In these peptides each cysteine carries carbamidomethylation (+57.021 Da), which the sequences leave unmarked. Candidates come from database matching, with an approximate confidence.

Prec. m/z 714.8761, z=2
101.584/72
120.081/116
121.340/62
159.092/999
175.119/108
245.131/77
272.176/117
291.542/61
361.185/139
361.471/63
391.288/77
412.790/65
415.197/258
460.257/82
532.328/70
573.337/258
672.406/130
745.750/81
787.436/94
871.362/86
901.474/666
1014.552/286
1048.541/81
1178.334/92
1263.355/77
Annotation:
- W immonium, 159.092
- y1, 175.119
- y3, 361.185
- b3, 415.197
- y4, 460.257
- y5, 573.337
- y6, 672.406
- y7, 787.436
- y8, 901.474
- y9, 1014.552
Proposed sequence: IDWINDVLVGER
Confidence in the match: 0.99
Molecular formula: C64H101N17O20; Calculated monoisotopic mass: 1427.7409 Da; Precursor error: -2.3 ppm; Bond coverage: 8 of 11; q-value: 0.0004; Protein's organism: Homo sapiens; Neutral mass: 1427.738 Da; Termini: one end was not made by the enzyme; Order taken from the database: I1-W3, G10-E11

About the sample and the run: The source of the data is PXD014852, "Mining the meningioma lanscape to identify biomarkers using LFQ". The origin of the sample is Homo sapiens. Recorded for this sample: material: brain tumor tissue; clinical group: meningioma. Protein cleavage by trypsin. Instrument used: Q Exactive. Fragmentation used: HCD.